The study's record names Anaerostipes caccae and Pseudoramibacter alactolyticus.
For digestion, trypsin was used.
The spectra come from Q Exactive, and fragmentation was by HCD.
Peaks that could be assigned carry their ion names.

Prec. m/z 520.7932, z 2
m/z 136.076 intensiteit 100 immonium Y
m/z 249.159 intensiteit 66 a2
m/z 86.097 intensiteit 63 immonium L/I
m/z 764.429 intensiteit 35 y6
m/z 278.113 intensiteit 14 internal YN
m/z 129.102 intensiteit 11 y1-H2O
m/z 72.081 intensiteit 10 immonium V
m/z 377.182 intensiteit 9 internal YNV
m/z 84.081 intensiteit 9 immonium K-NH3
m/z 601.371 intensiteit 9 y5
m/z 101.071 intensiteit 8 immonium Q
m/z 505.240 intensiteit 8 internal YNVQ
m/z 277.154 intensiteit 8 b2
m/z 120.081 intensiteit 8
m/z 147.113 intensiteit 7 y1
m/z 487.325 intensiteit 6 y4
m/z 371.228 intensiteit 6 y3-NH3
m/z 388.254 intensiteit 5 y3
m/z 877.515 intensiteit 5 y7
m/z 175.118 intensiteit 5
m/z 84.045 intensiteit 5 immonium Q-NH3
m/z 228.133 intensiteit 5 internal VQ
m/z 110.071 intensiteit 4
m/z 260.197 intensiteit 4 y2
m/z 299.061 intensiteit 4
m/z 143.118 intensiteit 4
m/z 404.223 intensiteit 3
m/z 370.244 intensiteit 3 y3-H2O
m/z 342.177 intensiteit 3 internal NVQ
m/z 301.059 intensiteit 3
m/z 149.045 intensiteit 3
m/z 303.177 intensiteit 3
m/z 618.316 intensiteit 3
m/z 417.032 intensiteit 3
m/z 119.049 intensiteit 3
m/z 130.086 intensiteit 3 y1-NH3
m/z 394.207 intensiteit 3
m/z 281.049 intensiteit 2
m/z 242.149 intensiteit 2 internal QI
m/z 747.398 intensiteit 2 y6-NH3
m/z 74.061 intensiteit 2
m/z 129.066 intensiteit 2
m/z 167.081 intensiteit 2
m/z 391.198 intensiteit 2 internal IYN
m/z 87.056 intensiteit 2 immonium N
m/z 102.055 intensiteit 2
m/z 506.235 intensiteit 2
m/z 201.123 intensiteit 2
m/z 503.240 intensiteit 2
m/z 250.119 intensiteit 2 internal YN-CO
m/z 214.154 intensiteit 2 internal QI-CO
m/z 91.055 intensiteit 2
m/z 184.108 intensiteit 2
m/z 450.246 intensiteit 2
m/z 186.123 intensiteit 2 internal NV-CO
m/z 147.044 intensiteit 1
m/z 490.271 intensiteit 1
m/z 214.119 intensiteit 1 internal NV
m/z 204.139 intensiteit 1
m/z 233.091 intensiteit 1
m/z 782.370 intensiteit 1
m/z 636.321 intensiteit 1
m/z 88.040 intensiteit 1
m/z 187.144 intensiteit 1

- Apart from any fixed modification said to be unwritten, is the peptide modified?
  No, nothing to report.

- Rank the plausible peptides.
  YIYNVQIK
Assignment confidence: secure, 99%

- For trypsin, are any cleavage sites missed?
  Zero.